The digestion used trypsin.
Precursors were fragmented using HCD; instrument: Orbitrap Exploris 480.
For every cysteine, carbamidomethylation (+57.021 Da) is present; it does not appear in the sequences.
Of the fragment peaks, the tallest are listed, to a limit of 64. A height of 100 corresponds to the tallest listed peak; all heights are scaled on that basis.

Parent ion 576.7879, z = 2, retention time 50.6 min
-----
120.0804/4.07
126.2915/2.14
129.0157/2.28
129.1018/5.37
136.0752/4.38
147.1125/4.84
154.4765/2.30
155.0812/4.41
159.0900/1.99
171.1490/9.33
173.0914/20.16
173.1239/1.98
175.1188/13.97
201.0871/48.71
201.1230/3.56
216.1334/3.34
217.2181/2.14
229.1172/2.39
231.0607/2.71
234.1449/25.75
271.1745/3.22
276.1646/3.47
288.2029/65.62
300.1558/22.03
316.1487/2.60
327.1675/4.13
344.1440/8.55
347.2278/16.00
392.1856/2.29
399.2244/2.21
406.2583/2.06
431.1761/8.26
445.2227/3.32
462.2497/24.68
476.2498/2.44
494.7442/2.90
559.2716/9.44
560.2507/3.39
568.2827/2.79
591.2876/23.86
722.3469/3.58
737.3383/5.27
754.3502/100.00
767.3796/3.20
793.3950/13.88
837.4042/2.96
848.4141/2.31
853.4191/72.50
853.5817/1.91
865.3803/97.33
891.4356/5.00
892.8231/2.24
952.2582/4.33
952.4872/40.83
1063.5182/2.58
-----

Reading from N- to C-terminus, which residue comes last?
R = arginine.

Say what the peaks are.
754.3502 (y5) | 853.4191 (y6) | 201.0871 (b2) | 952.4872 (y7) | 462.2497 (y3) | 591.2876 (y4) | 300.1558 (b3) | 173.0914 (a2) | 175.1188 (y1) | 136.0752 (immonium Y) | 201.1230 (internal EV-28) | 276.1646 (y2) | 445.2227 (y3-17) | 1063.5182 (y8-18) | 229.1172 (internal EV) | 399.2244 (b4) | 159.0900 (immonium W)

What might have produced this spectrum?
AEVVYEWTR
Reliability: confident

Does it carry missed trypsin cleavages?
Missed sites: 0.

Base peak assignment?
The identity of the m/z 754.3502 peak is y5: the last 5 residues (YEWTR), charge 1+.

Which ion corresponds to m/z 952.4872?
Ion y7 is the peak at m/z 952.4872: the last 7 residues (VVYEWTR), charge 1+.